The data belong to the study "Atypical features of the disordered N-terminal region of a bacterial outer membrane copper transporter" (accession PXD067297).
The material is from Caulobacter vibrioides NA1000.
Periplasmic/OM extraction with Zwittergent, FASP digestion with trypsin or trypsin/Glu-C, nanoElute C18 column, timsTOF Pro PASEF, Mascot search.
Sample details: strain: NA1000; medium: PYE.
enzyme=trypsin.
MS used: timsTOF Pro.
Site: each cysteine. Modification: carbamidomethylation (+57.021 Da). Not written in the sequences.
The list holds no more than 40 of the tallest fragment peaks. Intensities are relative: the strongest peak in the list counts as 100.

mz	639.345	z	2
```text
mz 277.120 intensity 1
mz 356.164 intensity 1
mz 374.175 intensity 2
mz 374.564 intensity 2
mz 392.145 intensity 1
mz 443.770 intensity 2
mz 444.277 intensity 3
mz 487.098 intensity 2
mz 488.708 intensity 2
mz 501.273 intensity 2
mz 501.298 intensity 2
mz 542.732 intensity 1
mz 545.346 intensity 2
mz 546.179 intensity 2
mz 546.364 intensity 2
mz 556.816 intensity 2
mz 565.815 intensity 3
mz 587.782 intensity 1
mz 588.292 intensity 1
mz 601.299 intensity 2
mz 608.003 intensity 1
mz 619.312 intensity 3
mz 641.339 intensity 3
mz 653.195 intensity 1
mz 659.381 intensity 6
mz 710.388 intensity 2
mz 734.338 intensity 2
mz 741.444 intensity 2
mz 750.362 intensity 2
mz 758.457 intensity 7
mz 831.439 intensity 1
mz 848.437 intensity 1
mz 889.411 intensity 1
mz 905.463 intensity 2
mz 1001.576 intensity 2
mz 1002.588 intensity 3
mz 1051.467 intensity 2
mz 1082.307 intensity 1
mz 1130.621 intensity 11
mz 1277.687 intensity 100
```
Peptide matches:
- FEDKVDKLQR [99%]
Molecular formula: C56H92N16O18; Calculated monoisotopic mass: 1276.6776 Da; Share of listed intensity explained: 76%; Bond coverage: 6 of 9; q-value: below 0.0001; Protein: DNA-directed RNA polymerase subunit beta (rpoB, B8GZW7); Location: 1047-1056; Measured neutral mass: 1276.675 Da; Residues the ladder does not order: K7-R10
Annotated peaks:
277.12,b2
392.15,b3
443.77,y7++
501.30,y8++
556.82,y9-H2O++
565.82,y9++
601.30,b5-H2O
619.31,b5
659.38,y5
734.34,b6
758.46,y6
1001.58,y8
1130.62,y9
1277.69,prec